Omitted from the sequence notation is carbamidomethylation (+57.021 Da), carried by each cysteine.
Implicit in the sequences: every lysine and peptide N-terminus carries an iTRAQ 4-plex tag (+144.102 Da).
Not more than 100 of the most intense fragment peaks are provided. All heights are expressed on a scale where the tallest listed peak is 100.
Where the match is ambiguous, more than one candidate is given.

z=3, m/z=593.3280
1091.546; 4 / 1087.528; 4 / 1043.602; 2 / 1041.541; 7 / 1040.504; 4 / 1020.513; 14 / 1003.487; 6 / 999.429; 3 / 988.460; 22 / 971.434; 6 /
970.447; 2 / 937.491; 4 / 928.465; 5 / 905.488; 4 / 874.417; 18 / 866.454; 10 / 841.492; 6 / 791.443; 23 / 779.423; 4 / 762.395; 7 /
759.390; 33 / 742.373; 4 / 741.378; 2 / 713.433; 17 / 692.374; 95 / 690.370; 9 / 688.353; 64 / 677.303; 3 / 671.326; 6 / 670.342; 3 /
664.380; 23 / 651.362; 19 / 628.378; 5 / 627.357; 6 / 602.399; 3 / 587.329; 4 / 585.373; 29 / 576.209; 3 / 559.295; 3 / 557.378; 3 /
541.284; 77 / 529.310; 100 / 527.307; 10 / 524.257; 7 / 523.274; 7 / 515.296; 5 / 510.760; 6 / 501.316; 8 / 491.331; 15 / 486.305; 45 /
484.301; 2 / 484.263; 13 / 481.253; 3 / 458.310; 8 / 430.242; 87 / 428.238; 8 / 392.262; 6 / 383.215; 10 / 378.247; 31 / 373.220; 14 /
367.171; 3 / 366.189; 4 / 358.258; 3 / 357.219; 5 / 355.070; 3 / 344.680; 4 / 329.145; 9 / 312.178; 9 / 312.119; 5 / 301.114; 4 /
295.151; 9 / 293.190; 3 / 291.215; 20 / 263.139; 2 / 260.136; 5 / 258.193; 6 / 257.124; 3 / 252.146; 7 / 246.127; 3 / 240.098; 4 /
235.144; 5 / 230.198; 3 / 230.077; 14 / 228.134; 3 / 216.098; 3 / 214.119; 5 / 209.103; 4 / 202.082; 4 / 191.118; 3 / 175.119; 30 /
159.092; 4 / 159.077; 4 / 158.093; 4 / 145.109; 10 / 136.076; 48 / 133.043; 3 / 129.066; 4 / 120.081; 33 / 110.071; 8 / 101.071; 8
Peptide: DLLVQQASQCLSK (confidence 99%)
Modified residues: only the fixed ones
Monoisotopic mass: 1776.9648 Da
Matched intensity: 21%
Bonds covered: 12 of 12
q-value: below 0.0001
From protein: Heterogeneous nuclear ribonucleoprotein U-like protein 2 (Hnrnpul2, Q00PI9)
Location: 507-519
Precursor neutral mass: 1776.962 Da
Assigned peaks: immonium Q at 101.071; immonium C(cam) at 133.043; whole tag at 145.109; b1 at 260.136; y1 at 291.215; b2 at 373.220; y2 at 378.247; a3 at 458.310; b3 at 486.305; y3 at 491.331; a4 at 557.378; b4 at 585.373; parent-H2O 3+ at 587.329; y4 at 651.362; b5 at 713.433; y5-NH3 at 762.395; y5 at 779.423; b6 at 841.492; y6 at 866.454; y7 at 937.491

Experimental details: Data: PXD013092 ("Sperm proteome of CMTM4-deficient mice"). In terms of species, the sample is from Mus musculus. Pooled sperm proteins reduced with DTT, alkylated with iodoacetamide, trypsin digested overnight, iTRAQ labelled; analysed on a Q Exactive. Sample details: material: sperm; itraq mix: Cmtm4 knockout and wild type. Proteolysis: trypsin. Acquisition was done on Q Exactive.